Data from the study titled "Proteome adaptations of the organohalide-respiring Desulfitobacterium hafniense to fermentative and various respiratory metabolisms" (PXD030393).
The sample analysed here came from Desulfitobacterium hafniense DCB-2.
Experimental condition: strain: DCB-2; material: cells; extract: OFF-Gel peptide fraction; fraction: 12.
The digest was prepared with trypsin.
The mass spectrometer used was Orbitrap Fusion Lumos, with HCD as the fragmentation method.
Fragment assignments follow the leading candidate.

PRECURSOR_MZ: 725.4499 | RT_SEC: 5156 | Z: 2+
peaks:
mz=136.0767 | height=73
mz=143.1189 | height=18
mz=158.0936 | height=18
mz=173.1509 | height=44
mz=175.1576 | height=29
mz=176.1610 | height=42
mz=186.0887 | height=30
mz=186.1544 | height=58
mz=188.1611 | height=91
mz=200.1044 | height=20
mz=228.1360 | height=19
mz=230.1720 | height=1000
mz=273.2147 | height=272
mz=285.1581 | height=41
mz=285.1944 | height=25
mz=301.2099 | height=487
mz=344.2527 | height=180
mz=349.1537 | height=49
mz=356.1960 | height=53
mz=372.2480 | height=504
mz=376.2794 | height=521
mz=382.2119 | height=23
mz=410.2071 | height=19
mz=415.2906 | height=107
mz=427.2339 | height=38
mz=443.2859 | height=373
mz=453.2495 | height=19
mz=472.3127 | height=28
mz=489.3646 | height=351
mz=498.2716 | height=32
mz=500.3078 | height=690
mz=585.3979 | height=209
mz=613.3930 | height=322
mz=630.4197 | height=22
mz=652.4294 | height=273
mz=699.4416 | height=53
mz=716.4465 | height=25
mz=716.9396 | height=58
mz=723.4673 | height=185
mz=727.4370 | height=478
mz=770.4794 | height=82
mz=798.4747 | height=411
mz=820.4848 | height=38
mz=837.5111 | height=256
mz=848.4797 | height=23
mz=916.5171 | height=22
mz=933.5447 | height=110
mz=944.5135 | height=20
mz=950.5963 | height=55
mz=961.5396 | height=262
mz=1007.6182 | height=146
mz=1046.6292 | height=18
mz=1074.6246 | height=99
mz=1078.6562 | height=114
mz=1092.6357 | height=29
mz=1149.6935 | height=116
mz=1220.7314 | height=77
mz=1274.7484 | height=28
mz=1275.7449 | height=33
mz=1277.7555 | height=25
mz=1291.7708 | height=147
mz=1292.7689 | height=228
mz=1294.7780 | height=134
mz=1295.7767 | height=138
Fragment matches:
| m/z | ion |
|---|---|
| 136.0767 | Y immonium |
| 158.0936 | int. NA-CO |
| 186.0887 | int. NA |
| 200.1044 | int. AAG |
| 228.1360 | int. IN |
| 230.1720 | whole tag |
| 273.2147 | a1 |
| 285.1581 | int. GIN |
| 301.2099 | b1 |
| 344.2527 | a2 |
| 349.1537 | int. NAY |
| 356.1960 | int. AGIN |
| 372.2480 | b2 |
| 376.2794 | y1 |
| 415.2906 | a3 |
| 443.2859 | b3 |
| 472.3127 | a4 |
| 489.3646 | y2 |
| 500.3078 | b4 |
| 585.3979 | a5 |
| 613.3930 | b5 |
| 652.4294 | y3 |
| 699.4416 | a6 |
| 716.4465 | parent-H2O^2+ |
| 716.9396 | parent-NH3^2+ |
| 723.4673 | y4 |
| 727.4370 | b6 |
| 770.4794 | a7 |
| 798.4747 | b7 |
| 820.4848 | y5-NH3 |
| 837.5111 | y5 |
| 933.5447 | a8 |
| 944.5135 | b8-NH3 |
| 950.5963 | y6 |
| 961.5396 | b8 |
| 1007.6182 | y7 |
| 1046.6292 | a9 |
| 1074.6246 | b9 |
| 1078.6562 | y8 |
| 1149.6935 | y9 |
Candidates:
#1 [+229.1629]-AAAGINAYLK[+229.1629] (confidence 99%)
Modified residues: a TMT 6/10/11-plex tag on the N-terminus and a TMT 6/10/11-plex tag on K10
Calculated mass: 1448.8757 Da
Cleavages seen: 9 of 9
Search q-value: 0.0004
Protein match: Glutamate synthase (NADPH), homotetrameric (Dhaf_3501, B8FQ58)
Observed mass: 1448.885 Da